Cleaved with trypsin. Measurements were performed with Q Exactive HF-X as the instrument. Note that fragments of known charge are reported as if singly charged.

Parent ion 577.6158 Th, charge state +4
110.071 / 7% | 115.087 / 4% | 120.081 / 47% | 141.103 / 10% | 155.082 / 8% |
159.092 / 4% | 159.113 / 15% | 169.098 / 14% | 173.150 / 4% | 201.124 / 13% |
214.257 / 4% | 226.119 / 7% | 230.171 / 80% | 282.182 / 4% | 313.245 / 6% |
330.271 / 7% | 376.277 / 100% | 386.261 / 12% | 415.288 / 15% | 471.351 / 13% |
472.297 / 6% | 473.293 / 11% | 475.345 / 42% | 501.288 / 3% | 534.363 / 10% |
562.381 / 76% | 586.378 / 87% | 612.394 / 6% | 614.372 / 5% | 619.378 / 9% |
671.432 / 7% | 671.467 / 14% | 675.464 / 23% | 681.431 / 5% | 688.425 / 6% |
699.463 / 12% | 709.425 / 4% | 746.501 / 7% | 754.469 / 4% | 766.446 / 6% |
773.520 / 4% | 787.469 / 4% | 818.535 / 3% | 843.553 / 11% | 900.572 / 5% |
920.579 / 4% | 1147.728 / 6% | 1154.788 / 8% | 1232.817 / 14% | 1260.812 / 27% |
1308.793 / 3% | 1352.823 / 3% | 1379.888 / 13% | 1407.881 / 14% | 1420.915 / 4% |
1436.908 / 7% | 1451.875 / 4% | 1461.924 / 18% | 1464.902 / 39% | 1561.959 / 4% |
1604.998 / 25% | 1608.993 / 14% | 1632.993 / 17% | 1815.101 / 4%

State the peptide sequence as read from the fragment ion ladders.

The precursor's neutral mass is 2306.434 Da, given m/z 577.6158 and charge 4+.

With water plus a proton (19.018) as the starting point, the y ladder from the C-terminus reads:
y1 376.277: +357.259 = K(+229.16)
y2 475.345: +99.068 = V
y3 562.381: +87.036 = S
y4 675.464: +113.083 = L/I
y5 746.501: +71.037 = A
y6 843.553: +97.052 = P
y7 900.572: +57.019 = G
y ion 1461.924: +561.352 = unidentified residues
y ion 1608.993: +147.069 = F
MH+ - last y ion: 698.45 = unidentified residues

b ladder from the N-terminus, baseline proton = 1.007:
b2 471.351: +470.344 = maybe K(+229.16) + L/I; order not shown
b3 586.378: +115.027 = D
b4 699.463: +113.085 = L/I
b ion 1260.812: +561.349 = unidentified residues
b ion 1407.881: +147.069 = F
b ion 1464.902: +57.021 = G
b ion 1561.959: +97.057 = P
b ion 1632.993: +71.034 = A

Between the cleavages of b 1260.812 and y 1461.924, by the precursor mass: 414.29 = maybe G + K(+229.16); order not shown

The steps fix [470.344 Da]DLF[414.29 Da]FGPALSVK[+229.1629], where a mass stands for residues that they leave open. L is written for L/I.

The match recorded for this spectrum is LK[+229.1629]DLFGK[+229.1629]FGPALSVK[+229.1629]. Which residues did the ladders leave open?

LK[+229.1629] weighs 470.342, for the gap of 470.344.
GK[+229.1629] weighs 414.279, for the gap of 414.29.
Calculated mass 2306.433 Da; observed 2306.434 Da.

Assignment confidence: 99%
Fragment annotation:
y1 376.277
y2 475.345
y3 562.381
y4 675.464
y5 746.501
y6 843.553
y7 900.572
y10 1461.924
y11 1608.993
b2 471.351
b3 586.378
b4 699.463
b7 1260.812
b8 1407.881
b9 1464.902
b10 1561.959
b11 1632.993
b13-H2O 1815.101
a4 671.467
a7 1232.817
a8 1379.888
a9 1436.908
a11 1604.998
int PA-CO 141.103
int GP 155.082
int PA 169.098
int LS 201.124
int GPA 226.119
int PAL 282.182
int GK[+229.1629] 415.288
int K[+229.1629]D 473.293
int GK[+229.1629]FG 619.378
int FGK[+229.1629]F 709.425
F immonium 120.081
whole tag 230.171